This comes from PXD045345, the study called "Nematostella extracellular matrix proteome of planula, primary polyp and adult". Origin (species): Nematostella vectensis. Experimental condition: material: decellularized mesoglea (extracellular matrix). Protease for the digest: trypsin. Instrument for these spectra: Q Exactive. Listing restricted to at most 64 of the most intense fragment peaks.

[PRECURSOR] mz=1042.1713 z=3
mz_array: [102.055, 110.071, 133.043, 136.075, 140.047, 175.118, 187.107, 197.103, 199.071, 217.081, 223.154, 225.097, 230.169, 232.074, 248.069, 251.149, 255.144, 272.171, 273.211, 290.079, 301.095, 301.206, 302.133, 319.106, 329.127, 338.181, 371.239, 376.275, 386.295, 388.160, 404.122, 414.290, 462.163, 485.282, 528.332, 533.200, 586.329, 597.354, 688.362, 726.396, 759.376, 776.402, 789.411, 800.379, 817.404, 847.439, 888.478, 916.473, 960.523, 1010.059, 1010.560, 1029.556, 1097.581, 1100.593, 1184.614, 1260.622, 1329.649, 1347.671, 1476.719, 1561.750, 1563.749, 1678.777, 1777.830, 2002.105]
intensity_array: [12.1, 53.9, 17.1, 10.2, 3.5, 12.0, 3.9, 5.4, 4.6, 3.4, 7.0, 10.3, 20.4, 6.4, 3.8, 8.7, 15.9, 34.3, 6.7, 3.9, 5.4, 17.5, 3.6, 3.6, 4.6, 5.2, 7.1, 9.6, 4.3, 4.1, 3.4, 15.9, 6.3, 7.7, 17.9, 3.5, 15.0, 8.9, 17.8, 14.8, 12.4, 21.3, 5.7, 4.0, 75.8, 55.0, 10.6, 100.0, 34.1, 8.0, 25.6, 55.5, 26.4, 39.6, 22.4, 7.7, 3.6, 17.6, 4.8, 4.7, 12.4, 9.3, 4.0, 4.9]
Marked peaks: 175.12 y1; 272.17 y2; 371.24 y3; 485.28 y4; 586.33 y5; 776.40 y6; 847.44 y7; 960.52 y8; 1097.58 y9; 1184.61 y10; 1476.72 y12; 1563.75 y13; 1678.78 y14; 301.21 b1; 414.29 b2; 528.33 b3; 688.36 b4; 817.40 b5; 916.47 b6; 1029.56 b7; 1100.59 b8; 1260.62 b9; 1561.75 b12; 1777.83 b14; 255.14 y2-NH3; 759.38 y6-NH3; 800.38 b5-NH3; 1329.65 b10-H2O; 273.21 a1; 386.30 a2; 789.41 a5; 888.48 a6; 187.11 internal SV; 197.10 internal SH-CO; 199.07 internal SE-H2O; 217.08 internal SE; 223.15 internal HL-CO; 225.10 internal SH; 232.07 internal AC[Carbamidomethyl]; 248.07 internal C[Carbamidomethyl]S; 251.15 internal HL; 290.08 internal C[Carbamidomethyl]E; 301.10 internal AC[Carbamidomethyl]S-H2O; 302.13 internal SVD; 319.11 internal AC[Carbamidomethyl]S; 338.18 internal SHL; 388.16 internal INC[Carbamidomethyl]; 404.12 internal NC[Carbamidomethyl]E; 462.16 internal C[Carbamidomethyl]SVD; 102.06 E immonium; 110.07 H immonium; 133.04 C(cam) immonium; 136.08 Y immonium; 230.17 intact tag
Peptide candidates:
1. [TMT6plex]-AINC[Carbamidomethyl]EVIAC[Carbamidomethyl]SVDSEYSHLAW[Trp->Kynurenin]TNVPR (90%)
Precursor mass error: -1.1 ppm
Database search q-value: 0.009
Species: Nematostella vectensis
Precursor neutral mass: 3123.492 Da